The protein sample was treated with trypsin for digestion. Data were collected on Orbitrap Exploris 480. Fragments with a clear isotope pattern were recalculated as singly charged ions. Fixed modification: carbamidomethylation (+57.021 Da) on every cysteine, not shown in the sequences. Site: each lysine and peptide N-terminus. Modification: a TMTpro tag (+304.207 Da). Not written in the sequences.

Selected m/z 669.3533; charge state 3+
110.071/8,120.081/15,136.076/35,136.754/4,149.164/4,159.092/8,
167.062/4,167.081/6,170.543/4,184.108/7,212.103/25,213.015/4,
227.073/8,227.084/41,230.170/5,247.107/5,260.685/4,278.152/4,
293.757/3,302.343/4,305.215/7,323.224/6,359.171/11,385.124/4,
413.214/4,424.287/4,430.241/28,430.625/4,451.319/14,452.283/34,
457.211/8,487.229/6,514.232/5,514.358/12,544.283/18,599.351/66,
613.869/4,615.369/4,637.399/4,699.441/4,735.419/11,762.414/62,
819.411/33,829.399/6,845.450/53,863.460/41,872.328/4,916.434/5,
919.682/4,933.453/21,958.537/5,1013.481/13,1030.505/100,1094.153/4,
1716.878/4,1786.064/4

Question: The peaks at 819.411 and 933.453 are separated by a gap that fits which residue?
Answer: With a residue mass of 114.043, asparagine (N) matches the gap of 114.042.

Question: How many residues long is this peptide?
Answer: Its length is 14 residues.

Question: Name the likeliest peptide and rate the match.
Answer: FFYTIPNFQNPTGR
Posterior probability: 99%

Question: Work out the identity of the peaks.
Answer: 430.241 y4; 544.283 y5; 819.411 y7; 933.453 y8; 1030.505 y9; 452.283 b1; 599.351 b2; 762.414 b3; 863.460 b4; 413.214 y4-17; 916.434 y8-17; 1013.481 y9-17; 845.450 b4-18; 958.537 b5-18; 424.287 a1; 184.108 PN-28 internal; 212.103 PN internal; 359.171 PNF internal; 487.229 PNFQ internal; 120.081 immonium F; 136.076 immonium Y; 305.215 intact tag

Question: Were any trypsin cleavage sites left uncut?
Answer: It has none.

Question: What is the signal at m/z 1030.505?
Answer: The m/z 1030.505 peak is y9, meaning the last 9 residues (PNFQNPTGR), charge 1+.

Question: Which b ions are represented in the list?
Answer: b1, b2, b3 and b4.

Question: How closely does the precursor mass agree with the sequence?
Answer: Calculated m/z: 669.3534; error: -0.1 ppm.